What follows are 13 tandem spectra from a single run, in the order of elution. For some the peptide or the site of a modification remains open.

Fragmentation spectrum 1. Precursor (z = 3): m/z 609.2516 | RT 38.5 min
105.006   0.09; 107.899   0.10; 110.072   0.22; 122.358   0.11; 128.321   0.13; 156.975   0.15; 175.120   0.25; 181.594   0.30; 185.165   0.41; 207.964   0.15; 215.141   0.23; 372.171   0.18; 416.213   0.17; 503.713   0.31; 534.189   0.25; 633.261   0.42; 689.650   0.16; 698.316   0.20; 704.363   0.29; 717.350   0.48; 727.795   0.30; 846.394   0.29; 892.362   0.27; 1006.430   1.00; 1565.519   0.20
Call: AYHPGC[Carbamidomethyl]FTC[Carbamidomethyl]VVC[Cysteinyl]HR
Probability correct: 40%
Measured neutral mass: 1824.733 Da
Fragment ions:
y4: 633.261
y11++: 727.795
y6: 892.362
y1: 175.120
y3: 534.189
imm. H: 110.072
b3: 372.171

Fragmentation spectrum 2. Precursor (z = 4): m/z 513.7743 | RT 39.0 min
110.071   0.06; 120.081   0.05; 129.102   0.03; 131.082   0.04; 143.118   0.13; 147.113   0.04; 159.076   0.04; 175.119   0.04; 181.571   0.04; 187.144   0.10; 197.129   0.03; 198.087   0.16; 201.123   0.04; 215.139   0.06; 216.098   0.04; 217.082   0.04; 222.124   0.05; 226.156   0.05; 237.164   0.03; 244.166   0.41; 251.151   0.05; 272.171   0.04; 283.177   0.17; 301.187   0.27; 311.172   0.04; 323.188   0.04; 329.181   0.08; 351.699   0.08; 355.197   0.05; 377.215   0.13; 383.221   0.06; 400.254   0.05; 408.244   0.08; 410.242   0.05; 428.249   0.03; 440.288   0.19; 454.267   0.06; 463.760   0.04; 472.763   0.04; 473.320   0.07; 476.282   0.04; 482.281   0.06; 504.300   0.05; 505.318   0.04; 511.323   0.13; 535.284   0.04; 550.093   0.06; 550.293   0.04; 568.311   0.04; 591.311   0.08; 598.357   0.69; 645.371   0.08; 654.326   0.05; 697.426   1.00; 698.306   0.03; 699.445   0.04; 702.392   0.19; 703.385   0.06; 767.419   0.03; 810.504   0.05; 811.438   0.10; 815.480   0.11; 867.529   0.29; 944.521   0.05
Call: IHDKEAVSEVELGGN[Deamidated]GLKR
Probability correct: 90%
Error: +1.6 ppm; Measured neutral mass: 2051.068 Da; Order not fixed by the main ion series: I1-H2, D3-V10, G14-N15, G16-K18
Fragment ions:
y7: 702.392
y8: 815.480
y8++: 408.244
y7++: 351.699
y6: 645.371
y4: 473.320
imm. H: 110.071
y9: 944.521
b2: 251.151
y6++: 323.188
y9-H2O++: 463.760
y1: 175.119
y9++: 472.763
y4++: 237.164

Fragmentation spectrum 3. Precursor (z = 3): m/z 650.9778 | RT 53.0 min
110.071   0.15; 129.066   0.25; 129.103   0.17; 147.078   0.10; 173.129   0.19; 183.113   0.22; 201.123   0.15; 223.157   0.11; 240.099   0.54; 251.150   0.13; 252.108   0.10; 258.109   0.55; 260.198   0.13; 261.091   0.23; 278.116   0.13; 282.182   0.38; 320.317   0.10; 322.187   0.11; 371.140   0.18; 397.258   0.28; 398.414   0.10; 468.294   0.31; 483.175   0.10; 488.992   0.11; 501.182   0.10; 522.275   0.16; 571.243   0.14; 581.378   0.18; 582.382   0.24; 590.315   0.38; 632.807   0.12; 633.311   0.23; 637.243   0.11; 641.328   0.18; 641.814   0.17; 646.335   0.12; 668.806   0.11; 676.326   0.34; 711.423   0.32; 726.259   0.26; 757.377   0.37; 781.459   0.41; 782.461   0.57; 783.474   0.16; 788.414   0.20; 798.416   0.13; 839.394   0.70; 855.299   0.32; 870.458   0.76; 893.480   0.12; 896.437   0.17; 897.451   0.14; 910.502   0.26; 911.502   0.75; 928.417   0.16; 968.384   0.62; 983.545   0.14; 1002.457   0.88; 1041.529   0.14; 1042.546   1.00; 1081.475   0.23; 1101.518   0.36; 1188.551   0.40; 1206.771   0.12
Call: KLEEEQIILEDQNC[Cysteinyl]K
Probability correct: 40%
Measured neutral mass: 1949.912 Da
Fragment ions:
b7: 870.458
y7: 968.384
b6: 757.377
y6: 855.299
y5: 726.259
y8: 1081.475
y1-H2O: 129.103
b8: 983.545
y3: 483.175

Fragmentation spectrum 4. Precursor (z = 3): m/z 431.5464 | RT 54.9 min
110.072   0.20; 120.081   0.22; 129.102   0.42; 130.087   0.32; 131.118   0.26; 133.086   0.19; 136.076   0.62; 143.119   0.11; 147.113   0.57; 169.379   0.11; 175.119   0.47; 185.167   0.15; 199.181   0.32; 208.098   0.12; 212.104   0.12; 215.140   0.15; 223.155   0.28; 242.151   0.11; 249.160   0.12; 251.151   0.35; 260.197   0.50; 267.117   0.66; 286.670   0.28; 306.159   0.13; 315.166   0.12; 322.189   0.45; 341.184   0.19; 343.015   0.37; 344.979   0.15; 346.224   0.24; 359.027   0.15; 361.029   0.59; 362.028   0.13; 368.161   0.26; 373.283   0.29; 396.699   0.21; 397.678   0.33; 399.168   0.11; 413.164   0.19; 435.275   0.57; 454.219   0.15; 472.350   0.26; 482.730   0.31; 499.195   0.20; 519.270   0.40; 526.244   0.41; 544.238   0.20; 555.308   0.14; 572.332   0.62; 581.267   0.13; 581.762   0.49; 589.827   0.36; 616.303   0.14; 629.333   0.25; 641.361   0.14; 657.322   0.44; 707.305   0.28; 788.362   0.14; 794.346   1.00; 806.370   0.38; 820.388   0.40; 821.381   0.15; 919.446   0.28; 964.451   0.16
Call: LQSGIC[Cysteinyl]HLFR
Probability correct: 90%
Error: +0.6 ppm; Measured neutral mass: 1291.617 Da; Order not fixed by the main ion series: L1-Q2
Fragment ions:
y5: 794.346
y4: 572.332
y3: 435.275
y9-NH3++: 581.762
y1: 175.119
y2: 322.189
y8++: 526.244
y5++: 397.678
y7++: 482.730
y4++: 286.670
imm. F: 120.081
imm. H: 110.072
y7: 964.451
y6++: 454.219
y4-NH3: 555.308
y9-H2O++: 581.267
b2: 242.151

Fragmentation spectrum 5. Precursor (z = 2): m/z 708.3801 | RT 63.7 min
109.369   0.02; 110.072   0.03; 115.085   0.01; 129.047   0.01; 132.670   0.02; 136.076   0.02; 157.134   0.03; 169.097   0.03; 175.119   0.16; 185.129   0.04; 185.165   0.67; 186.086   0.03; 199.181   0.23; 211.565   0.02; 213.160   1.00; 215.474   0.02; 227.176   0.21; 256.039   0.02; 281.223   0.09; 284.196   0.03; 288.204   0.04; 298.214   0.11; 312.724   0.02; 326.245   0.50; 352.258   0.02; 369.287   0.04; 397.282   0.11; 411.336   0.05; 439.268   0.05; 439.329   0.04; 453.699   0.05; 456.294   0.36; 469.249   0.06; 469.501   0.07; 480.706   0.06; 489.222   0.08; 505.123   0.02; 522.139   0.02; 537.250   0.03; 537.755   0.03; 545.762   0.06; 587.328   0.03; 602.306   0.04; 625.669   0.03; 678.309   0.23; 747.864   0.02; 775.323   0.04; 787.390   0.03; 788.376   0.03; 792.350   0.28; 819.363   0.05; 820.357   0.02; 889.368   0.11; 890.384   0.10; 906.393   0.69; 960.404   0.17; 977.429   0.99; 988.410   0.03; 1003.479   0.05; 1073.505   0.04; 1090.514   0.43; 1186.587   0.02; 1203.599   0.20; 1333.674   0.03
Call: LVILANNC[Cysteinyl]PALR
Probability correct: 90%
Error: +2.2 ppm; Measured neutral mass: 1414.746 Da; Order not fixed by the main ion series: L1-V2, P9-A10
Fragment ions:
b2: 213.160
y8: 977.429
y7: 906.393
a2: 185.165
b3: 326.245
y9: 1090.514
y4: 456.294
y6: 792.350
int(IL-CO): 199.181
y5: 678.309
int(IL): 227.176
y10: 1203.599
y8-NH3: 960.404
y1: 175.119
int(VILA): 397.282
int(ILA): 298.214
y7-NH3: 889.368
y8++: 489.222
y9++: 545.762
y8-NH3++: 480.706
a4: 411.336
y7++: 453.699
y4-NH3: 439.268
y10++: 602.306
int(LA): 185.129
b4: 439.329
y2: 288.204
y6-NH3: 775.323
int(LA-CO): 157.134
int(AN): 186.086
y9-NH3++ M+1: 537.755
y9-NH3++: 537.250
int(PA): 169.097

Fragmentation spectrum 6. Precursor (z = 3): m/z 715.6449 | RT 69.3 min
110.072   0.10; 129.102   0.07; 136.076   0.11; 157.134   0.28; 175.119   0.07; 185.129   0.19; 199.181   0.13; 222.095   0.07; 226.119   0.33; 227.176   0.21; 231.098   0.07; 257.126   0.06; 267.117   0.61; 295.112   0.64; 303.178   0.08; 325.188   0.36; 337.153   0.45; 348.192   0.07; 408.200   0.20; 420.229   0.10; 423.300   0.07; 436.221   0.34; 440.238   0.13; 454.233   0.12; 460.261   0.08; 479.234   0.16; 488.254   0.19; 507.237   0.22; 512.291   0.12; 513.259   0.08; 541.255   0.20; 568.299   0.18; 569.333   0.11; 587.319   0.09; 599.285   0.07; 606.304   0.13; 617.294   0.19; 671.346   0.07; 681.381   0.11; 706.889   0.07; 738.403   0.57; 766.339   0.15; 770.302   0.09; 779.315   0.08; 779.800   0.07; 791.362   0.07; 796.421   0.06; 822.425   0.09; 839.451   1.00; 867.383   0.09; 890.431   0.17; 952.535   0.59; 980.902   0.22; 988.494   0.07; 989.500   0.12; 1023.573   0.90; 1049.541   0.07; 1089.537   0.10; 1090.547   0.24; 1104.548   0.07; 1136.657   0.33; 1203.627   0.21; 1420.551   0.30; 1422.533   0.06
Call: ALGQAFHPSC[Cysteinyl]FTC[Carbamidomethyl]VTC[Carbamidomethyl]AR
Probability correct: 85%
Error: +3.2 ppm; Measured neutral mass: 2143.913 Da; Order not fixed by the main ion series: A1-L2, G3-F6, S9-F11, T15-A17
Fragment ions:
y11: 1420.551
a2: 157.134
y4: 507.237
y16++: 980.902
b2: 185.129
y6: 766.339
y5: 606.304
imm. H: 110.072
y7: 867.383
b8: 822.425
y12++: 779.315
y1: 175.119

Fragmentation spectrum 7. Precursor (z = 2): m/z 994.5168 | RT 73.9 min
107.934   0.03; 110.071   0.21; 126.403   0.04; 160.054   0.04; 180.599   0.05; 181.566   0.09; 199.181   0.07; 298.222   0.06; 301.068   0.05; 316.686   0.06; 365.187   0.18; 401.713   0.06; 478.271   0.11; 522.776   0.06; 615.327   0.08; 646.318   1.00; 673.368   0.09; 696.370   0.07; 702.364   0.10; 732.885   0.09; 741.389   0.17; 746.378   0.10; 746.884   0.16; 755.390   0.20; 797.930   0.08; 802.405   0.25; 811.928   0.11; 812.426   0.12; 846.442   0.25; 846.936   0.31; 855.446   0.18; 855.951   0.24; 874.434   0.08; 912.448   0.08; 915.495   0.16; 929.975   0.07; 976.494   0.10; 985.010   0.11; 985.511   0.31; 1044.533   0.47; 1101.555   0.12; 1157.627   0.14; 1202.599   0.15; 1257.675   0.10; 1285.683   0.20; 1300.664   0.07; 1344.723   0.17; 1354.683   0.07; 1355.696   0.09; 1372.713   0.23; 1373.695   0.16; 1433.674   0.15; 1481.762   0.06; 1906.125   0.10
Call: RTSQSLEIELQSHLSMK at M+1
Probability correct: 99%
Measured neutral mass: 1987.019 Da (M+1 peak); Order not fixed by the main ion series: R1-L6, M16-K17
Fragment ions:
b9: 1044.533
precursor-NH3++: 985.511
b15-NH3++: 846.936
b15-H2O++: 846.442
b7: 802.405
b15++ M+1: 855.951
b12: 1372.713
imm. H: 110.071
b13++: 755.390
b11: 1285.683
y3: 365.187
b15++: 855.446
a12: 1344.723
b8: 915.495
b13-NH3++: 746.884
b10: 1157.627
b14++ M+1: 812.426
b14++: 811.928
y4: 478.271
precursor-H2O++: 985.010
y6: 702.364
b13-H2O++: 746.378
b12-NH3: 1355.696
b6: 673.368
y5: 615.327
b16-NH3++: 912.448
b9++: 522.776

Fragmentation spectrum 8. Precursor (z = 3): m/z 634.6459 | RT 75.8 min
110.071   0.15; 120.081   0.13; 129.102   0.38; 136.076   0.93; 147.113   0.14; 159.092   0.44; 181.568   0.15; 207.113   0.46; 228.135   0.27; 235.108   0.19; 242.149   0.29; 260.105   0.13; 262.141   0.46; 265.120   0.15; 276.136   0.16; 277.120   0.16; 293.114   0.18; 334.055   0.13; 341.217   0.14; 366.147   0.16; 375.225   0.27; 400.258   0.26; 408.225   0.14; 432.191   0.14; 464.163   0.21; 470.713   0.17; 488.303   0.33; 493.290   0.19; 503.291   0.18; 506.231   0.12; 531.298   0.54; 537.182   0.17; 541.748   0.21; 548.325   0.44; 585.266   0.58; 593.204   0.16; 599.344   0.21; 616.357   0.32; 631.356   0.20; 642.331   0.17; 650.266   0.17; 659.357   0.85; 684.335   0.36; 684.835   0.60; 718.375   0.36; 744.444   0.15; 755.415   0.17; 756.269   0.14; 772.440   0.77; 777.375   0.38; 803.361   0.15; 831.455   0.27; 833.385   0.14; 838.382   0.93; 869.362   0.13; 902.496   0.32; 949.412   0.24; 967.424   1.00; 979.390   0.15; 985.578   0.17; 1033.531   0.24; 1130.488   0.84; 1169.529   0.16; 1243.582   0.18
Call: KVTAMQLYEC[Cysteinyl]QLIDK
Probability correct: 90%
Error: +3.3 ppm; Measured neutral mass: 1900.916 Da; Order not fixed by the main ion series: K1-A4, C10-L12
Fragment ions:
y7: 967.424
y6: 838.382
imm. Y: 136.076
b6: 659.357
y8: 1130.488
b7: 772.440
b5: 531.298
y2: 262.141
y1-H2O: 129.102
int(QL): 242.149
y3: 375.225
b4: 400.258
y7-H2O: 949.412
int(C[Cysteinyl]QL): 464.163
y5-NH3: 599.344
y9: 1243.582
int(YE): 293.114
b6-NH3: 642.331
b7-NH3: 755.415
int(EC[Cysteinyl]QL): 593.204
a7: 744.444
int(YE-CO): 265.120
y1: 147.113
int(TAMQ): 432.191
int(MQ): 260.105

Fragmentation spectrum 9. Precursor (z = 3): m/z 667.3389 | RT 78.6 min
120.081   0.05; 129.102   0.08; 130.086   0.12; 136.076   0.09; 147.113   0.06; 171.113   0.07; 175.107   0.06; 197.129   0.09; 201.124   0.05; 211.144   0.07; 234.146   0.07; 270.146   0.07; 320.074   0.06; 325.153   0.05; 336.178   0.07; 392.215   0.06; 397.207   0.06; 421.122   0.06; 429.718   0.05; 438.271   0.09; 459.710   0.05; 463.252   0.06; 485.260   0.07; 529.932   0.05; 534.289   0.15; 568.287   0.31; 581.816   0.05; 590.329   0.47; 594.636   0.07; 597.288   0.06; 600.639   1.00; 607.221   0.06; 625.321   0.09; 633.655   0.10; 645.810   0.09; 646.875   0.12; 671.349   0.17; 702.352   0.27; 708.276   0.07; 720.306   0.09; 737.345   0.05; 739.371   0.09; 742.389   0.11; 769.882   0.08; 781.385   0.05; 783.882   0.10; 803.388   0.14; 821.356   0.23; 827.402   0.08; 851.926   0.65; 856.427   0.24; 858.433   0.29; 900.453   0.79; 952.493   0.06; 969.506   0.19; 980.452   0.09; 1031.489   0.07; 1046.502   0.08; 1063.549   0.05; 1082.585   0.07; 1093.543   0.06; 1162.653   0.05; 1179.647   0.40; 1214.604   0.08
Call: TPC[Cysteinyl]SSLLPLLNAHAATSGK
Probability correct: 85%
Error: +4.1 ppm; Measured neutral mass: 1998.995 Da; Order not fixed by the main ion series: P2-C3, S4-L6, P8-L9, T16-G18
Fragment ions:
y12++: 590.329
y12: 1179.647
y9: 856.427
b7: 821.356
y10: 969.506
y7: 671.349
y6: 534.289
y1-NH3: 130.086
y13++: 646.875
y8: 742.389
y18+++: 633.655
int(PLLN): 438.271
int(PC[Cysteinyl]SSLL): 720.306
y1-H2O: 129.102
b9: 1031.489
y7++: 336.178
y10++: 485.260
b6: 708.276
a2: 171.113
y10-NH3: 952.493
b3: 421.122
y4: 392.215
int(PC[Cysteinyl]SSL): 607.221
y5: 463.252
y1: 147.113
y12-NH3++: 581.816

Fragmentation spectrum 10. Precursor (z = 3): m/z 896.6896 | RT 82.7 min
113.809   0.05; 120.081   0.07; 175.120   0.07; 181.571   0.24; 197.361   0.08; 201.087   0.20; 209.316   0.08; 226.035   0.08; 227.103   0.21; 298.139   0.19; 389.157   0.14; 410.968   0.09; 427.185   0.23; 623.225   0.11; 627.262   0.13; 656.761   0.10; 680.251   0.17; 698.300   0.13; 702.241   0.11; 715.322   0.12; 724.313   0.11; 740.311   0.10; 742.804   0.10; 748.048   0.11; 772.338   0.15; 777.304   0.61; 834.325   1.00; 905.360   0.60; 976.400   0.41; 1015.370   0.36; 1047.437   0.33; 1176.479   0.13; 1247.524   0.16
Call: FSFC[Carbamidomethyl]C[Carbamidomethyl]SPEPEAEAEAAAGPGPC[Cysteinyl]ER
Probability correct: 85%
Error: +2.7 ppm; Measured neutral mass: 2687.047 Da; Order not fixed by the main ion series: F1-C5, S6-E8, P9-E12, P21-E23
Fragment ions:
y7: 834.325
y6: 777.304
y8: 905.360
y9: 976.400
b8: 1015.370
y10: 1047.437
int(EPEA): 427.185
int(PE): 227.103
int(EA): 201.087
int(PEA): 298.139
y5: 680.251
y12: 1247.524
y6++: 389.157
y11: 1176.479
int(PEAEAE): 627.262
y4: 623.225
b5: 702.241
y1: 175.120
imm. F: 120.081

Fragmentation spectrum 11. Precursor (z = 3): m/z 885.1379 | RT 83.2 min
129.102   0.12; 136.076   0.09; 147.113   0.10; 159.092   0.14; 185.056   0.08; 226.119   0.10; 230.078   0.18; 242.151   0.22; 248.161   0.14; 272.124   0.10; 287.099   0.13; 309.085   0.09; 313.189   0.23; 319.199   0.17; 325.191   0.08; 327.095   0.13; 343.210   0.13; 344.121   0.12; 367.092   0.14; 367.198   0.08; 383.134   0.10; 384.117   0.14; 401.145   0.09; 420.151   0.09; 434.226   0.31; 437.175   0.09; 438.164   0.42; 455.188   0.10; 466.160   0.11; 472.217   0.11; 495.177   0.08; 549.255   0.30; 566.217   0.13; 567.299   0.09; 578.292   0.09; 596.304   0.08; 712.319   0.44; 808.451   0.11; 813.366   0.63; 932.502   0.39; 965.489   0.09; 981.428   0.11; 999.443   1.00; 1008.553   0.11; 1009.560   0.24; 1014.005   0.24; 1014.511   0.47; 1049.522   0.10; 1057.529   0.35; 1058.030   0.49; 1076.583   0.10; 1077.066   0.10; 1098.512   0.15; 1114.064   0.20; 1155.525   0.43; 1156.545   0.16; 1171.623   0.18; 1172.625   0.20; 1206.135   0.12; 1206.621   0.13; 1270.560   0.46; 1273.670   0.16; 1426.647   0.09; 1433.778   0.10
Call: LQALISPSGPSFHPSTRPSFQELR at M+1
Probability correct: 90%
Measured neutral mass: 2652.392 Da (M+1 peak); Order not fixed by the main ion series: L1-Q2, S8-S15, T16-R24
Fragment ions:
y19++ M+1: 1058.030
y18++ M+1: 1014.511
y19++: 1057.529
y18++: 1014.005
b3: 313.189
b2: 242.151
y20++: 1114.064
y22++: 1206.135
y9++: 567.299
y17++: 965.489

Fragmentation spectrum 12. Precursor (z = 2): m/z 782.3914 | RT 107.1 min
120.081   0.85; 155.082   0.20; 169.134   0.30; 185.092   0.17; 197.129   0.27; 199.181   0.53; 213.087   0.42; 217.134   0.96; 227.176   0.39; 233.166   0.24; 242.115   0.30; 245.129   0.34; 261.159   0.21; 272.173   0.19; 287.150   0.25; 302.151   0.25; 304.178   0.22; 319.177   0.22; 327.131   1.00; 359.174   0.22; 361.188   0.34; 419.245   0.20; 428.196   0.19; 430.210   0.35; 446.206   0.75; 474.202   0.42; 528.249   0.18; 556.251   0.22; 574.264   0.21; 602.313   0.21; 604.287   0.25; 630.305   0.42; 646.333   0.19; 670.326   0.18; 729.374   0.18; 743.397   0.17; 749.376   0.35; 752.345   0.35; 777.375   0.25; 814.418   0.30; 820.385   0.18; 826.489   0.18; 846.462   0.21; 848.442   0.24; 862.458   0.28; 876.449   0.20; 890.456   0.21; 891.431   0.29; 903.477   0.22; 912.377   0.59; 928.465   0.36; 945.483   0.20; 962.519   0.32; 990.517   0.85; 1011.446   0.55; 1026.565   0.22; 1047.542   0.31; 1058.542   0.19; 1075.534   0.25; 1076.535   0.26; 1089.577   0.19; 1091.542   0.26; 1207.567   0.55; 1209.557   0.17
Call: LLEPVVC[Carbamidomethyl]MSDMLR at M+1
Probability correct: 90%
Measured neutral mass: 1562.768 Da (M+1 peak); Order not fixed by the main ion series: P4-V5, M8-D10, M11-R13
Fragment ions:
y7: 912.377
y8: 1011.446
y10: 1207.567
a2: 199.181
b2: 227.176
y6: 752.345
y10++: 604.287
y3: 419.245

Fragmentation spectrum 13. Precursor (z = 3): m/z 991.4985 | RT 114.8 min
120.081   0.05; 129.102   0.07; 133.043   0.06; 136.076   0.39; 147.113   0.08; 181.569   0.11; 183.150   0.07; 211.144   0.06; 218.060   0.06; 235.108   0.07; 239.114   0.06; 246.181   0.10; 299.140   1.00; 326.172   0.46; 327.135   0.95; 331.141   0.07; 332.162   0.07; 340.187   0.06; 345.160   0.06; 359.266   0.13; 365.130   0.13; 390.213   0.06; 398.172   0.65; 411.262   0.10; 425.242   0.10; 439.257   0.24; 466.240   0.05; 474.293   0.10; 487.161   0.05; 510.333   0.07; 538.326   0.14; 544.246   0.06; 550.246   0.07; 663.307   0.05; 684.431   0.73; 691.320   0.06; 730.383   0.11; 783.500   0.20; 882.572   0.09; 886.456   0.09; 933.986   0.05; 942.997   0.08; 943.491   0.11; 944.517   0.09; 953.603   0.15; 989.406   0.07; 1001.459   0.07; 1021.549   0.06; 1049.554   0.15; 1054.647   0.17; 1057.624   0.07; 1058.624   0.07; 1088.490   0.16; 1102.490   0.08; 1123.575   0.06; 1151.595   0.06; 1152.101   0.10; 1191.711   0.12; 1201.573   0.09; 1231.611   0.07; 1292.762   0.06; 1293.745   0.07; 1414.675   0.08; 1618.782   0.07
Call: YYALC[Carbamidomethyl]GFGGVLSC[Cysteinyl]GLTHTAVVPLDLVK
Probability correct: 85%
Error: +3.1 ppm; Measured neutral mass: 2971.474 Da; Order not fixed by the main ion series: G6-F7, S12-L15, P22-L23
Fragment ions:
a2: 299.140
b2: 327.135
y6: 684.431
b3: 398.172
int(PLD): 326.172
imm. Y: 136.076
int(PLDL): 439.257
y7: 783.500
y10: 1054.647
b10: 1088.490
y9: 953.603
y20++: 1049.554
int(PLDLV): 538.326
y3: 359.266
int(C[Carbamidomethyl]GF): 365.130
y11: 1191.711
y17++ M+1: 943.491
y4: 474.293
int(VPLD): 425.242
y22++ M+1: 1152.101
y2: 246.181
b11: 1201.573
y8: 882.572
y16++: 886.456
y17++: 942.997
y1: 147.113
int(YA): 235.108
y23++: 1231.611
y1-H2O: 129.102
b9: 989.406
int(LC[Carbamidomethyl]G): 331.141
int(PL-CO): 183.150
int(ALC[Carbamidomethyl]): 345.160
y22++: 1151.595
y12: 1292.762
imm. C(cam): 133.043
int(PL): 211.144
int(TH): 239.114
int(C[Carbamidomethyl]G): 218.060
imm. F: 120.081
y17-H2O++: 933.986

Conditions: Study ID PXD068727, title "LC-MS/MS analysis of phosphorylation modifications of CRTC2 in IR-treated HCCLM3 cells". The sample analysed here came from Homo sapiens. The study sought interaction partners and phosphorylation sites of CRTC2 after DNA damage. Digestion protease: trypsin. Instrument: Orbitrap Eclipse; fragmentation: HCD.